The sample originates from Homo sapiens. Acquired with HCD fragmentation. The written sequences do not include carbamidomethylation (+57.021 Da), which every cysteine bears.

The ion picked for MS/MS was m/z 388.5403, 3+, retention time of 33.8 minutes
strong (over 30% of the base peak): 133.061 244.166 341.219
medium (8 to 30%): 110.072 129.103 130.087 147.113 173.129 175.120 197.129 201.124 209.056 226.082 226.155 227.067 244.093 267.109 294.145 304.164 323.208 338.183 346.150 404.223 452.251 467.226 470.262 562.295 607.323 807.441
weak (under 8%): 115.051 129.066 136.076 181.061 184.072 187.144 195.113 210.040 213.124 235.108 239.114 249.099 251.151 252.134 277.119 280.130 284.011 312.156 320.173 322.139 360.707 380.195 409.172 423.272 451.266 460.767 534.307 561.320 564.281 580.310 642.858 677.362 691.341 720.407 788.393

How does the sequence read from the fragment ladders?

Since the precursor at m/z 388.5403 has charge 3+, its neutral mass is 1162.599 Da.

Here is the y series, read from the C-terminus and starting from water plus a proton (19.018):
y1 147.113: +128.095 = K
y2 244.166: +97.053 = P
y3 341.219: +97.053 = P
y4 470.262: +129.043 = E
y5 607.323: +137.061 = H
y6 720.407: +113.084 = L/I
y7 807.441: +87.034 = S
Spacing between the final y ion and MH+: 356.17 = residues not identified by this step

Reading, N- to C-terminus: {356.17}SLHEPPK (unresolved stretches are given as masses). I and L are not distinguished.

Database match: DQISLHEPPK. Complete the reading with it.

356.17 = DQI (calculated 356.170)
Its calculated mass is 1162.598 Da, and the precursor gives 1162.599.

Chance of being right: 99%
Matched peaks:
110.072  H immonium
129.103  y1-18
130.087  y1-17
147.113  y1
173.129  internal-IS-28
195.113  internal-PP
201.124  internal-IS
226.082  b2-18
226.155  y2-18
227.067  b2-17
239.114  internal-HE-28
244.093  b2
244.166  y2
249.099  internal-HE-18
251.151  internal-LH
267.109  internal-HE
304.164  y5^2
320.173  internal-SLH-18
323.208  y3-18
338.183  internal-SLH
341.219  y3
360.707  y6^2
380.195  internal-LHE
404.223  y7^2
451.266  internal-ISLH
452.251  y4-18
460.767  y8^2
467.226  internal-SLHE
470.262  y4
607.323  y5
720.407  y6
807.441  y7